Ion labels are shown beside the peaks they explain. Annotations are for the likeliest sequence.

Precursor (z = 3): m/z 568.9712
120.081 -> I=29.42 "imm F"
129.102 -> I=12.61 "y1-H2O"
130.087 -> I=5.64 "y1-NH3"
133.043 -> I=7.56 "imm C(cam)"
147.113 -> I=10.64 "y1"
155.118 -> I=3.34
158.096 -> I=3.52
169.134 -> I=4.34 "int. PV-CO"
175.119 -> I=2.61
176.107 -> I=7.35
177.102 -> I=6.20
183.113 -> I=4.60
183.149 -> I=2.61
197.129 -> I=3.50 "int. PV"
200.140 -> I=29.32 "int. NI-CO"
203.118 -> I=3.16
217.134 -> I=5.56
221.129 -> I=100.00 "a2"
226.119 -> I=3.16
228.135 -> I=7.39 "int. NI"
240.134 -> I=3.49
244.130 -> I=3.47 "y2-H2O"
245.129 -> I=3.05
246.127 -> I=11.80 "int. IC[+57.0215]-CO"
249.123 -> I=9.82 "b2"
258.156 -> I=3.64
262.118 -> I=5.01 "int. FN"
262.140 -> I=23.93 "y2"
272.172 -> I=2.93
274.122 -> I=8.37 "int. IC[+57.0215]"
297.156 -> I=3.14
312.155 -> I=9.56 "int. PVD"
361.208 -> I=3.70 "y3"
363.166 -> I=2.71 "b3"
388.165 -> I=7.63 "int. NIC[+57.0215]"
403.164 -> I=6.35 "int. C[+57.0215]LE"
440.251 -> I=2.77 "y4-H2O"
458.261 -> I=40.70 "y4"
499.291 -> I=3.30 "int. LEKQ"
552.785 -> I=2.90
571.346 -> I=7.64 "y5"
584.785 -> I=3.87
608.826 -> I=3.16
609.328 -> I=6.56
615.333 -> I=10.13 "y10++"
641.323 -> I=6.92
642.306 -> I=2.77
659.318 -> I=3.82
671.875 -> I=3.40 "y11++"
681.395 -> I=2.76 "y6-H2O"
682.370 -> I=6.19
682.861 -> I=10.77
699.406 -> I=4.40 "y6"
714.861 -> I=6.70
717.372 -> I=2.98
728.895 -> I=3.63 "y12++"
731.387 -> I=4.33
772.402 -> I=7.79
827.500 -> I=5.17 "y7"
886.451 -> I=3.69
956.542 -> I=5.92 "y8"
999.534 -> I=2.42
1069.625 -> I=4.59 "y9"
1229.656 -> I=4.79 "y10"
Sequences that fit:
- TFNIC[+57.0215]LEKQLPVDK (99%)
PTMs: carbamidomethylation on C5
Calculated monoisotopic mass: 1703.8916 Da
Precursor mass error: +0.1 ppm
Explained intensity: 75%
Cleavages seen: 12 of 13
Residues the ladder does not order: T1-F2

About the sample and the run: For these spectra the fragmentation method was HCD. Source: synthetic peptides.